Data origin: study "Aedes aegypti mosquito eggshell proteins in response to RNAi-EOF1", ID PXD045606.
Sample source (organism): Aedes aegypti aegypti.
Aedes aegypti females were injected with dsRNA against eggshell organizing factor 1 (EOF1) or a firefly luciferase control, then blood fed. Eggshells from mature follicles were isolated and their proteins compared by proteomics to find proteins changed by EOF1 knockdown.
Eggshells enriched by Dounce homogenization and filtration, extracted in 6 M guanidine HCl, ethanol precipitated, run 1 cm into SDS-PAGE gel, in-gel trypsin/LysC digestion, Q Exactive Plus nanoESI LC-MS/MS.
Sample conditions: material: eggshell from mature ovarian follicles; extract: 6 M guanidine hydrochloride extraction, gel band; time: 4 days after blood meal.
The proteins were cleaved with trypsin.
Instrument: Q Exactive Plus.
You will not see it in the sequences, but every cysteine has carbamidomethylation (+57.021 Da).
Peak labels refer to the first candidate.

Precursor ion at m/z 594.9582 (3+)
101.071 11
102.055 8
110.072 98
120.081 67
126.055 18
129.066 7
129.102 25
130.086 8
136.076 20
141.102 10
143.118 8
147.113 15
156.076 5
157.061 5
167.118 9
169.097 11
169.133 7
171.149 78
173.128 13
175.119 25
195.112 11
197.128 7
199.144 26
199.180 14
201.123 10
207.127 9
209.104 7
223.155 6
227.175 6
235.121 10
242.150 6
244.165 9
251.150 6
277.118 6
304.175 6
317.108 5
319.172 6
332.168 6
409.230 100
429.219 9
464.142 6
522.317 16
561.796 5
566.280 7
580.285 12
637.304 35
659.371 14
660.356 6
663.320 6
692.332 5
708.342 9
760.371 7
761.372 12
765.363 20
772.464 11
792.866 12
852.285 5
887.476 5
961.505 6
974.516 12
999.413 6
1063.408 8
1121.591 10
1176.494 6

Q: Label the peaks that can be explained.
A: 175.119 = y1, 409.230 = y3, 522.317 = y4, 659.371 = y5, 772.464 = y6, 887.476 = y7, 974.516 = y8, 1121.591 = y9, 792.866 = y13++, 199.144 = b2, 171.149 = a2, 223.155 = internal LH-CO, 235.121 = internal PH, 251.150 = internal LH, 317.108 = internal SDN, 464.142 = internal SDNM[Oxidation], 110.072 = imm(H), 120.081 = imm(F)

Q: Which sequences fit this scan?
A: VVSDNM[Oxidation]FSDLHIPHR 99%

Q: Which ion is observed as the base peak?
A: mz=409.230; ion=y3; description=the last 3 residues (PHR), charge 1+